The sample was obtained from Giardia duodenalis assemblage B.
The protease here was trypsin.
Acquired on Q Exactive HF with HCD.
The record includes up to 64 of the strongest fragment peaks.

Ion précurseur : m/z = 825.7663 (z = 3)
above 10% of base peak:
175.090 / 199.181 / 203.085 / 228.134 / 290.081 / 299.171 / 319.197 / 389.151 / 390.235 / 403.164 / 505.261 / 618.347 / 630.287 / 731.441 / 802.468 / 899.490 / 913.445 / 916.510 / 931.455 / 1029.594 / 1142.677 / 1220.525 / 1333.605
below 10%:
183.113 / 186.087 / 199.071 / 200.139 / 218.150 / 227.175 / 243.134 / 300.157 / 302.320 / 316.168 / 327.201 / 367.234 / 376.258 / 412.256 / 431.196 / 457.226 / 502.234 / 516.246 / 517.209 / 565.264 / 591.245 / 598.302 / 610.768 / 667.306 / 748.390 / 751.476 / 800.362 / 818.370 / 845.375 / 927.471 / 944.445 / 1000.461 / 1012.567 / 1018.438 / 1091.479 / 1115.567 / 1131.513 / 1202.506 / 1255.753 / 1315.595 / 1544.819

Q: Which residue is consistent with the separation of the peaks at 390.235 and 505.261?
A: The gap amounts to 115.026; the matching residue is aspartate (D) at residue mass 115.027.

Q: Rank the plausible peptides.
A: {"MAIDAQTSLC(+57.02)ELLINAILDATAK": 0.99}

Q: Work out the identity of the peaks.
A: 218.150 y2, 319.197 y3, 390.235 y4, 505.261 y5, 618.347 y6, 802.468 y8, 916.510 y9, 1029.594 y10, 1142.677 y11, 1255.753 y12, 1544.819 y14, 203.085 b2, 316.168 b3, 431.196 b4, 502.234 b5, 630.287 b6, 818.370 b8, 931.455 b9, 1091.479 b10, 1220.525 b11, 1333.605 b12, 200.139 y2-18, 899.490 y9-17, 1012.567 y10-17, 800.362 b8-18, 913.445 b9-18, 1202.506 b11-18, 1315.595 b12-18, 175.090 a2, 186.087 NA internal, 199.181 LL-28 internal, 227.175 LL internal, 228.134 IN internal, 243.134 EL internal, 290.081 C(+57.02)E internal, 299.171 INA internal, 300.157 AID internal, 403.164 LC(+57.02)E internal, 412.256 LINA internal, 516.246 LC(+57.02)EL internal

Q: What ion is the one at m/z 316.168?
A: m/z 316.168 is labelled b3, which refers to the first 3 residues (MAI), charge 1+.

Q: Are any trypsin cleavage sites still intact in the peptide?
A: Missed cleavages: none.

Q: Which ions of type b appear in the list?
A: b2, b3, b4, b5, b6, b8, b9, b10, b11 and b12.